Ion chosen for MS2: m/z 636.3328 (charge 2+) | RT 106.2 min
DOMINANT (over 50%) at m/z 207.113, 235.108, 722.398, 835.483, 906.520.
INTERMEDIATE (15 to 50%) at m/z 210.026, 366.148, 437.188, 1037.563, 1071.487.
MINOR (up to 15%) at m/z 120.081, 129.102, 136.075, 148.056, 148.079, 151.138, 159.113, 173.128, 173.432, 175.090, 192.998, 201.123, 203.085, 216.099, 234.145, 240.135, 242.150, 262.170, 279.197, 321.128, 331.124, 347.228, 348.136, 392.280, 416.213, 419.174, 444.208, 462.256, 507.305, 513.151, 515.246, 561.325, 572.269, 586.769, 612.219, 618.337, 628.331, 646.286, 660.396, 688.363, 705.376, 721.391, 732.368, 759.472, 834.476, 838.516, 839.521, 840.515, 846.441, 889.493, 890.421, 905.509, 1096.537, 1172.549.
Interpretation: SFMALSQDIQK[Label:2H(4)] [very strong]
Molecular formula: C55H86[2H]4N14O18S | Explained intensity: 71% | Cleavages seen: 8 of 10 | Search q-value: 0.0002 | Protein's organism: Homo sapiens | Precursor neutral mass: 1270.651 Da | Order not shown by the fragments: S1-F2, S6-Q7
Peak assignments: imm. F at 120.081; y1 at 151.138; int LS-28 at 173.128; int MA-28 at 175.090; int LS at 201.123; int MA at 203.085; a2 at 207.113; int SQ at 216.099; b2 at 235.108; int IQ at 242.150; y2-17 at 262.170; y2 at 279.197; int SQD at 331.124; b3-18 at 348.136; b3 at 366.148; y3 at 392.280; b4-18 at 419.174; b4 at 437.188; int LSQD at 444.208; y4 at 507.305; y5-17 at 618.337; y6-17 at 705.376; y6 at 722.398; y7 at 835.483; y8-17 at 889.493; y8 at 906.520; y9 at 1037.563

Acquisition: Organism(s): Homo sapiens. The study captures proteins bound to CGG repeat RNA inside cells to find regulators of repeat-associated non-AUG (RAN) translation in FXTAS. HEK293T cells were SILAC-labelled, with light cells expressing a PP7-tagged AUG-nLuc control RNA, medium cells a CGG100 repeat RNA and heavy cells a GGGGCC70 repeat RNA. Tagged RNAs were pulled down via FLAG-tagged PP7 coat protein under basal conditions or after thapsigargin-induced stress, in two independent experiments. Sample details: strain: HEK293T; material: cells; extract: FLAG pull-down of PP7-tagged RNA. Enzyme used for proteolysis: trypsin. Spectra were acquired by HCD fragmentation; the instrument was Orbitrap Fusion.